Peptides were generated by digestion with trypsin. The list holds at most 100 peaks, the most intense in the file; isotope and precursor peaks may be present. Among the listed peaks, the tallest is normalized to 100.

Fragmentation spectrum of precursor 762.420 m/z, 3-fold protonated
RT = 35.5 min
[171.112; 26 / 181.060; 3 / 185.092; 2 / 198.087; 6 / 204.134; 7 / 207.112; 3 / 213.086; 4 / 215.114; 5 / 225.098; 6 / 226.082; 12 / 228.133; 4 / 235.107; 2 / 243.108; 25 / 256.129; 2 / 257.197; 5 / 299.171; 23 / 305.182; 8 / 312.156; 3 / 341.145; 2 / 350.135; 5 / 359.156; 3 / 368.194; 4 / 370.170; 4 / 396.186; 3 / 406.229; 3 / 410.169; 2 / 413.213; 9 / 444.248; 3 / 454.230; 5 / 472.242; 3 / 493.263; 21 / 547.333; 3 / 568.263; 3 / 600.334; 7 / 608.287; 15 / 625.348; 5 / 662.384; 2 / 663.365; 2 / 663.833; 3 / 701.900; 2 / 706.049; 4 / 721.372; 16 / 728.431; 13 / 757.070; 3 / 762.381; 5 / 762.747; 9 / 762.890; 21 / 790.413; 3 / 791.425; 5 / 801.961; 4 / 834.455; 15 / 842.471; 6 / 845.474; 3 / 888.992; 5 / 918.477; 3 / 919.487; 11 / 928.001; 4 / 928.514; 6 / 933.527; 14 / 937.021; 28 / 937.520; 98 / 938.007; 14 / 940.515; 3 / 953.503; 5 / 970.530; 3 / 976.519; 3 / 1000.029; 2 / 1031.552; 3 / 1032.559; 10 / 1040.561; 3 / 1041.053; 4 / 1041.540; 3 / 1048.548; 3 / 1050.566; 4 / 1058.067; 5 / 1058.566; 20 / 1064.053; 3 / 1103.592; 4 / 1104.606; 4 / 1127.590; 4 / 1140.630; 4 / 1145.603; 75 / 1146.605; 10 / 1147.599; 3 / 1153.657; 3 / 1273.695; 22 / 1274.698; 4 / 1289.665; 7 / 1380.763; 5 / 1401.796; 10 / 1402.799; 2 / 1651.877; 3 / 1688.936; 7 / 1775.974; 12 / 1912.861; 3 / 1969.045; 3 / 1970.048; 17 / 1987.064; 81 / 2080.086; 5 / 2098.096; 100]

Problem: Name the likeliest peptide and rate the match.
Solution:
- AVQNPSSSIKKPDVLLDSTTGK | near certain, 99%

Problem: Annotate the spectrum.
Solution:
171.112	b2
185.092	int(PS)
204.134	y2
213.086	int(PD)
215.114	int(QN-CO)
228.133	int(VQ)
243.108	int(QN)
257.197	int(KK)
299.171	b3
305.182	y3
312.156	int(PDV)
359.156	int(PSSS)
396.186	b4-NH3
406.229	y4
413.213	b4
472.242	int(PSSSI)
493.263	y5
600.334	int(PSSSIK)
608.287	y6
721.372	y7
834.455	y8
933.527	y9
937.021	y18++
940.515	b18++
1032.559	b20-H2O++
1048.548	y10
1058.067	y20++
1127.590	y11-H2O
1140.630	b11
1145.603	y11
1146.605	y11 isotope
1147.599	y11 2nd isotope
1273.695	y12
1274.698	y12 isotope
1401.796	y13
1402.799	y13 isotope
1688.936	y16
1775.974	y17
1969.045	y19-H2O
1970.048	y19-NH3
1987.064	y19
2098.096	y20-NH3
Looks chimeric with: YADAALQENPFRK, charge 2, m/z 761.89; its peaks: b2 235.107, b3 350.135, y4 547.333, y6 790.413, y7 918.477